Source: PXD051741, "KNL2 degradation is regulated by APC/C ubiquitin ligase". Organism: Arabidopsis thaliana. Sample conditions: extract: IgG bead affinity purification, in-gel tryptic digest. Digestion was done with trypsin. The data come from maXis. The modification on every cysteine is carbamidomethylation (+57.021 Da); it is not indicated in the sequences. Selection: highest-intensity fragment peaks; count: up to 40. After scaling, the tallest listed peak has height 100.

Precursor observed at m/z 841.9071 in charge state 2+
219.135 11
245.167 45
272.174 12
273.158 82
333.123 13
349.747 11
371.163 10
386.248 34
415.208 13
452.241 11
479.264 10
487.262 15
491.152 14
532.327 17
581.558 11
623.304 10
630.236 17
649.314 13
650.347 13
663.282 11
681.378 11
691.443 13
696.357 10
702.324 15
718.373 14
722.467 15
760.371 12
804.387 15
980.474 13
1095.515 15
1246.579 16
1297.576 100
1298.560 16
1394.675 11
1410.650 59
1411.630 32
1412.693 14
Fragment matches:
y2	272.174
y4	532.327
y8	980.474
y9	1095.515
y11	1297.576
y12	1410.650
b2	273.158
b3	386.248
b12	1411.630
b11-H2O	1246.579
a2	245.167
Assignment: (+26)-VFISDDFDGELFPR (doubtful, 35%)
Observed mass: 1681.800 Da